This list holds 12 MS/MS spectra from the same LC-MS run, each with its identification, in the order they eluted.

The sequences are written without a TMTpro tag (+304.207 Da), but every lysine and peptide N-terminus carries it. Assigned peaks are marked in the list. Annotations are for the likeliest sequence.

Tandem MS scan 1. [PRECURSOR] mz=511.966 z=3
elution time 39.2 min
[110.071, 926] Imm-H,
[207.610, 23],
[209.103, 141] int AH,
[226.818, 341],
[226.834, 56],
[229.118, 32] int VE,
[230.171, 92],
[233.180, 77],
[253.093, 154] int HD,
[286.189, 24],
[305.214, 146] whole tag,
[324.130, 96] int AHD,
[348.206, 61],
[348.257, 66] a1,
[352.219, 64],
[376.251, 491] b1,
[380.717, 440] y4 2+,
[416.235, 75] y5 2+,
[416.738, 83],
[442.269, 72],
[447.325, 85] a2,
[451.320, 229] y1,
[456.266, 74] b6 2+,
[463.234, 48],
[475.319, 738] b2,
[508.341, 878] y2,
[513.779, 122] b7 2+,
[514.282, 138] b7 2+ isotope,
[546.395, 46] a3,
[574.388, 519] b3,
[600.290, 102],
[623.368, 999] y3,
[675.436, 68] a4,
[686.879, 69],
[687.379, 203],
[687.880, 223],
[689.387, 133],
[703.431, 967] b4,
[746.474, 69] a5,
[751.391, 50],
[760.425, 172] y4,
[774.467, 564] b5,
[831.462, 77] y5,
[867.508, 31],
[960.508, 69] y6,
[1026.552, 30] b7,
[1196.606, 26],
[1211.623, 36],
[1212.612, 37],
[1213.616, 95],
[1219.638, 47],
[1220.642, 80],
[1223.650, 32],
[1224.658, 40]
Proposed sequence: AVVEAHDGK
Certainty: high, 99%
Bond coverage: 8 of 8

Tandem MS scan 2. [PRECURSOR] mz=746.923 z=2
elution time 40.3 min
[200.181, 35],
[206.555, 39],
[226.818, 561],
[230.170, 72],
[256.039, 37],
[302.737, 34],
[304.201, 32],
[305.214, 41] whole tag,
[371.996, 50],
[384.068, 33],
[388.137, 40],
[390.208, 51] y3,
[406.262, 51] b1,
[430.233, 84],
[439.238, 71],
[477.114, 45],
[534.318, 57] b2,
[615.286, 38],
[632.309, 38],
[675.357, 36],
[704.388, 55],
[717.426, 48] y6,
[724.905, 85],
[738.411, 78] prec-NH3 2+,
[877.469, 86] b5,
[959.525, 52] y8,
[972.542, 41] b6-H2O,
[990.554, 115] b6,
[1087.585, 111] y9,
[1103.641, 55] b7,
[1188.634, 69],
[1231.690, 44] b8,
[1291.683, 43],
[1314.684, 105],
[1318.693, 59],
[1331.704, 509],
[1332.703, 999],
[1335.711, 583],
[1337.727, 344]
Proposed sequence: TQNQTLIQSR
Certainty: high, 99%
Bond coverage: 7 of 9

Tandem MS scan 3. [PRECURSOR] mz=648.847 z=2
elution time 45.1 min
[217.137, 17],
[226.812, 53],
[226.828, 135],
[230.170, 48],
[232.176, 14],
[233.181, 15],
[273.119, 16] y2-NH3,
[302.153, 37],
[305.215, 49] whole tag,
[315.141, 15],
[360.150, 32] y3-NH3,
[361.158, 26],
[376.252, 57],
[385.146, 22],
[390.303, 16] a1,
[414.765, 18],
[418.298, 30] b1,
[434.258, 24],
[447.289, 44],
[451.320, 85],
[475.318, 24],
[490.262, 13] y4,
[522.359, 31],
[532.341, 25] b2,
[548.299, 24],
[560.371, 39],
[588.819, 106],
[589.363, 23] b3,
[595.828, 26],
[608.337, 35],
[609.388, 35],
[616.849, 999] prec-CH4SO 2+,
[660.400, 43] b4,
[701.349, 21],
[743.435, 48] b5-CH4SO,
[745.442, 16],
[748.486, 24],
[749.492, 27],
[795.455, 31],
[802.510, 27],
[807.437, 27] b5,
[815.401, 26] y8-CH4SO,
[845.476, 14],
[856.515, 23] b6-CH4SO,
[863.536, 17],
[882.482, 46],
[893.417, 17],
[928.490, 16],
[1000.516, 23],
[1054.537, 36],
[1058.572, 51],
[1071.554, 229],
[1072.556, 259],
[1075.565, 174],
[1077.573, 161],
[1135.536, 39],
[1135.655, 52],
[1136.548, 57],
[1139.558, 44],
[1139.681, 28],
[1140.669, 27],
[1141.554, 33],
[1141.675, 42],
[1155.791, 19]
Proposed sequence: LNGAM(ox)ISDR
Certainty: fairly high, 90%
Bond coverage: 5 of 8

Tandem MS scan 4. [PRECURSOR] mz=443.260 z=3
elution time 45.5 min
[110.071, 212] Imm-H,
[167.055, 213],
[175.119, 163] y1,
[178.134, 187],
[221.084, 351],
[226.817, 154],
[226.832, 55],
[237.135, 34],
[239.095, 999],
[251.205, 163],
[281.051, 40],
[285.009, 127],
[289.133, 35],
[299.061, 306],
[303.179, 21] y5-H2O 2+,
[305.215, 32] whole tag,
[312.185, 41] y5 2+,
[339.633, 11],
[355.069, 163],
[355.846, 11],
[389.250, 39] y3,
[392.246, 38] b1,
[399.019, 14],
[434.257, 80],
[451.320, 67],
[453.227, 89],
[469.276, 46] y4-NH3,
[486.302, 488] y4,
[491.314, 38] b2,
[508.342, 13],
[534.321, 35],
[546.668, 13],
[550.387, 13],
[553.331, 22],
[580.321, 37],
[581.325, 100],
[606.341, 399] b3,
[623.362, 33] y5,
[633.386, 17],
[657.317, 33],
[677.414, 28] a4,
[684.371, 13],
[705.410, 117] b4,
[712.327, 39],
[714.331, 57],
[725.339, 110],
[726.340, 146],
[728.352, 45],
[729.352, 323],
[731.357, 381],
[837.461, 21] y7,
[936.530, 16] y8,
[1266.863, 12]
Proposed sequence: SVDVHPLTR
Certainty: high, 99%
Bond coverage: 7 of 8

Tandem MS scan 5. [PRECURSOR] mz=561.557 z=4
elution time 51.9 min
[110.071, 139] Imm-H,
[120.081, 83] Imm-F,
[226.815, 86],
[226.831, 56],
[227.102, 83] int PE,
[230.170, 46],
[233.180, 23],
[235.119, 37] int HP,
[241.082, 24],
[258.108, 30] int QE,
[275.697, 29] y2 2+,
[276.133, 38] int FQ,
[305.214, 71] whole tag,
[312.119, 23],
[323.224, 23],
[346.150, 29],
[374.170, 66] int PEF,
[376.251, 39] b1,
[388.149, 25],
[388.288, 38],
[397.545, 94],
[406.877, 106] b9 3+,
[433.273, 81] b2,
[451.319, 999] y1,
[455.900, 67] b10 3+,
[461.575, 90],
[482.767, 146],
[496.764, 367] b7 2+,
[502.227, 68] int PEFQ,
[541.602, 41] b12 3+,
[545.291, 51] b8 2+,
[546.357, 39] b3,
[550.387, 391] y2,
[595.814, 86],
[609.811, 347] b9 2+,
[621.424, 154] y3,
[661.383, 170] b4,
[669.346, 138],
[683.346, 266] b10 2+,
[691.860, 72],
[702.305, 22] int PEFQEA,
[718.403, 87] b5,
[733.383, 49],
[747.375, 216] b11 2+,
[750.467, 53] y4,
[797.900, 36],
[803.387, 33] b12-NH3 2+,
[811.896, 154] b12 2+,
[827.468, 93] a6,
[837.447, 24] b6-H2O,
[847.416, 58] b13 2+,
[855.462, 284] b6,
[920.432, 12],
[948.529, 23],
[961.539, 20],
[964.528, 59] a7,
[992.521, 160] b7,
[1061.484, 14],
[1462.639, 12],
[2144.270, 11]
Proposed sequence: AGLDGHHPEFQEAVK
Certainty: high, 99%
Bond coverage: 14 of 14

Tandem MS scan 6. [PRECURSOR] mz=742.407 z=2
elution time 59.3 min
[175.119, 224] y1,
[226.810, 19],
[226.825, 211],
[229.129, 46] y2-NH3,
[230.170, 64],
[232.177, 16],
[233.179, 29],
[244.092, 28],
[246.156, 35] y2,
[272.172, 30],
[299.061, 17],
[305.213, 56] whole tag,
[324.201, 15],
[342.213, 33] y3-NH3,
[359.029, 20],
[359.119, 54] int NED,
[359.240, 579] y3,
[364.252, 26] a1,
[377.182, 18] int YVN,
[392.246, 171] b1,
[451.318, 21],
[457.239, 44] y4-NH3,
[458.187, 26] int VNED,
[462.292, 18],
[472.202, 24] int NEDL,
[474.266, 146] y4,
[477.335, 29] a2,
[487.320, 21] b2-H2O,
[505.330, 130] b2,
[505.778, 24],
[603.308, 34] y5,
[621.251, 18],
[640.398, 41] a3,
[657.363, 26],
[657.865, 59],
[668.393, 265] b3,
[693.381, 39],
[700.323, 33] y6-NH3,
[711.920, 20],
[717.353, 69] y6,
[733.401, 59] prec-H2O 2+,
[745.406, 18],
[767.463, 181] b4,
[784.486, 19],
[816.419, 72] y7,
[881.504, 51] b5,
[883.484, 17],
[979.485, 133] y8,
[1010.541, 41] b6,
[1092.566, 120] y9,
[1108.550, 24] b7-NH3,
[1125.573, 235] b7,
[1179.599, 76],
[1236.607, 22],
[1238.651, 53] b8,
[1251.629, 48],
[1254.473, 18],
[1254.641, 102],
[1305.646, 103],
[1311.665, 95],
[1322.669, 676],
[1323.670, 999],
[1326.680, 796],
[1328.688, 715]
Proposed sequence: SLYVNEDLAR
Certainty: high, 99%
Bond coverage: 9 of 9

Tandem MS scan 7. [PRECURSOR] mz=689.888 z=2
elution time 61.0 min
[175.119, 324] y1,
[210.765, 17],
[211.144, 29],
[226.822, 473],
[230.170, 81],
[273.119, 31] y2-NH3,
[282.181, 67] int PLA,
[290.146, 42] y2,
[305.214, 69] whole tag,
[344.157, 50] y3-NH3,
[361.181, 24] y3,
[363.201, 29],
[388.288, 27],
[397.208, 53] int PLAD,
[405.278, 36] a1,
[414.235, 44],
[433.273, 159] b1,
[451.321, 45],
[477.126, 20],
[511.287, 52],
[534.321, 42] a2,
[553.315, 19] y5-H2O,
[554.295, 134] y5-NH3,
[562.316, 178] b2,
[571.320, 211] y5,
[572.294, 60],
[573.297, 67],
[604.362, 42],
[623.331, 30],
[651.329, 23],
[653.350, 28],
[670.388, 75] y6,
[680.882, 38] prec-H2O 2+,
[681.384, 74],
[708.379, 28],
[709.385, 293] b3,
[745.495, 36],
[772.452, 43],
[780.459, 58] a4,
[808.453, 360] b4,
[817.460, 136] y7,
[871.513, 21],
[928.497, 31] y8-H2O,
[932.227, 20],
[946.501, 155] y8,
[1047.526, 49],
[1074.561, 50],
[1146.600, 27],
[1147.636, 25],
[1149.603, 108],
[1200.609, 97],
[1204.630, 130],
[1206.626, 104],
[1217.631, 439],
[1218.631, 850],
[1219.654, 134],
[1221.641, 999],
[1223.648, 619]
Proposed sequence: QEFVPLADR
Certainty: high, 99%
Bond coverage: 7 of 8

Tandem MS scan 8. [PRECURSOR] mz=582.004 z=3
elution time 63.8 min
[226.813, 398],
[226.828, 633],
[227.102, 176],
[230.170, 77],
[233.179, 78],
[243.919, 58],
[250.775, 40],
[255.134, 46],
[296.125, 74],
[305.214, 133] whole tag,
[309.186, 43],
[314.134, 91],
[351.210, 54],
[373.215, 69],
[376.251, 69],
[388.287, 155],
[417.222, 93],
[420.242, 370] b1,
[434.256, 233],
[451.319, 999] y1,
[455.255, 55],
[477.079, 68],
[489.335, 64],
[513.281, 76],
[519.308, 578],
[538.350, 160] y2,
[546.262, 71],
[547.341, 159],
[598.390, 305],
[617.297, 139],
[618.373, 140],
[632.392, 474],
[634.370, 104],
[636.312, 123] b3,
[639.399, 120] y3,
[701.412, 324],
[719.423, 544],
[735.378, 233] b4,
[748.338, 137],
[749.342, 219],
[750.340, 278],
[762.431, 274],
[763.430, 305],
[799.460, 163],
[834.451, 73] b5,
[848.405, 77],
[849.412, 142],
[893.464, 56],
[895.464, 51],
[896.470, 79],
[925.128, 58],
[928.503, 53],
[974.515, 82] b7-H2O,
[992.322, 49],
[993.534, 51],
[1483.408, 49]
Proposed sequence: DSEVVASITSK
Certainty: high, 99%
Bond coverage: 7 of 10
Probable second peptide in the scan: ELSQMVMAEQNR/3 at m/z 580.63, with y3 417.222, y4 546.262, b2 547.341, y5 617.297, b3 634.370, y6 748.338, b4 762.431, b5 893.464

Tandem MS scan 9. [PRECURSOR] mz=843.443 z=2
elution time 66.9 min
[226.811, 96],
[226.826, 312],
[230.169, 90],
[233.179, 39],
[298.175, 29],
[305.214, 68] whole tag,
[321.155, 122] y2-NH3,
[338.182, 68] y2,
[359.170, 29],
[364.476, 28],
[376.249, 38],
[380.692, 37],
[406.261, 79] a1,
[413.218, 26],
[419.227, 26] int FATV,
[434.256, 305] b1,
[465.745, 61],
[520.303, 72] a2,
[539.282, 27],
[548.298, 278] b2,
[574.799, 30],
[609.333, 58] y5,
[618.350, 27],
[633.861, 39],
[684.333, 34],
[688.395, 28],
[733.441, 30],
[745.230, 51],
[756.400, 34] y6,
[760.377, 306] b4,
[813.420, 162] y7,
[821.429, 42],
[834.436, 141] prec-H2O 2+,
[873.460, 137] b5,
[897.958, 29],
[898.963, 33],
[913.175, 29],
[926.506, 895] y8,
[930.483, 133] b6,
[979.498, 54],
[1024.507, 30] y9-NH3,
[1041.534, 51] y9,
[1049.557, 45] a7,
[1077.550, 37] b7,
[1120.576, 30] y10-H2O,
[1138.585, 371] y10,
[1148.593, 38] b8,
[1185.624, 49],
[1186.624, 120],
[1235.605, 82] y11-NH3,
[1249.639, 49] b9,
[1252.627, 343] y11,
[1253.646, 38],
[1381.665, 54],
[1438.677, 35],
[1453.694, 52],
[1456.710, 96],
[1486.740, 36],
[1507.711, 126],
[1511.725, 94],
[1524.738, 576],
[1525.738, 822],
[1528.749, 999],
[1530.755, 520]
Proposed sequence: ENPDIGFATVYR
Certainty: high, 99%
Bond coverage: 10 of 11

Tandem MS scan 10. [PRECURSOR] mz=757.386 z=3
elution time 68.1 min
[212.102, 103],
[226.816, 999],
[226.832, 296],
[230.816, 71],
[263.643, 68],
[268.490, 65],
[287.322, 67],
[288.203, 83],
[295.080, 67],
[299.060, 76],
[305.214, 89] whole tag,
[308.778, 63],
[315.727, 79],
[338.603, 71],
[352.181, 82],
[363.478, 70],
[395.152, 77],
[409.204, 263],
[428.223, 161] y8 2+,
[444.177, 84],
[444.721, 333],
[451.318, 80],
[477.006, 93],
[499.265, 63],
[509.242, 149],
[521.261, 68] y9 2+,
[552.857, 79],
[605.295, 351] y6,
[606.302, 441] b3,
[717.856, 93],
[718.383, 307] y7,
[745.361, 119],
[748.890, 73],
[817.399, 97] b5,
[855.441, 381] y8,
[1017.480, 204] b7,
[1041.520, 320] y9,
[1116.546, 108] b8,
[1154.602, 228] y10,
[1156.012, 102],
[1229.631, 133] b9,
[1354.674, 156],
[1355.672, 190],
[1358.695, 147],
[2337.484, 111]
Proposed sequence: GEDPNAEVLWHIGNTASR
Certainty: fairly high, 90%
Bond coverage: 8 of 17

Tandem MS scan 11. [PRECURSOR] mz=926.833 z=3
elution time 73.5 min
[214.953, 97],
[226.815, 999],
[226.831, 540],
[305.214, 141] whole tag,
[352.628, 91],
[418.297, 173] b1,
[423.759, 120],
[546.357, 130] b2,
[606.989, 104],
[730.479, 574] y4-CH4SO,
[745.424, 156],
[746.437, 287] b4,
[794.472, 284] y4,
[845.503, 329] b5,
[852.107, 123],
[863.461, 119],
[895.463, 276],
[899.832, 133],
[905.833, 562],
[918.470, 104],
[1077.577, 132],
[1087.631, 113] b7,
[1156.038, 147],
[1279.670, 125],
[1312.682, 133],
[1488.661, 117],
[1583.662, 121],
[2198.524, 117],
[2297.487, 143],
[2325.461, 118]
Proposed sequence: LQAEVLEEDLNTTSHPVM(ox)K
Certainty: fairly high, 90%
Bond coverage: 6 of 18

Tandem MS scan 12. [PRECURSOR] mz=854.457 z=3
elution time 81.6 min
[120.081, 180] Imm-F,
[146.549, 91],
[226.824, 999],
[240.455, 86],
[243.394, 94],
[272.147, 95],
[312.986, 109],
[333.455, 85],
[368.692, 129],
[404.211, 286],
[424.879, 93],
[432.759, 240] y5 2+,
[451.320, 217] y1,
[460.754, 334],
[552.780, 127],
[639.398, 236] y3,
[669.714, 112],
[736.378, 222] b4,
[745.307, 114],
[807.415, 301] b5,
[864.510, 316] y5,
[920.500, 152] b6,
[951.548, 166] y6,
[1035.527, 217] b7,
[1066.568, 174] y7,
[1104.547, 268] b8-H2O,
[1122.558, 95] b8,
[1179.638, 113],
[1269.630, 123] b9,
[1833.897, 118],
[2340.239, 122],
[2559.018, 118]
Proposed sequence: SSQEALDSFLLDSPQSTK
Certainty: high, 99%
Bond coverage: 11 of 17

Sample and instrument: The sample derives from Bdellovibrio bacteriovorus HD100. The study measures the proteome of the predatory bacterium Bdellovibrio bacteriovorus HD100 across its whole predatory life cycle on Escherichia coli K-12 MG1655 prey, sampling from 15 min to 7 h after mixing, plus attack-phase predator and prey-only controls. Each biological replicate (five in total) was TMTpro 18-plex labelled with a pooled reference, then fractionated at high pH before LC-MS/MS. Sample details: strain: HD100 and K-12 MG1655; material: cell pellet; genotype: wild type; medium: Ca/HEPES buffer. For digestion, trypsin was used. Source instrument: Orbitrap Fusion Lumos.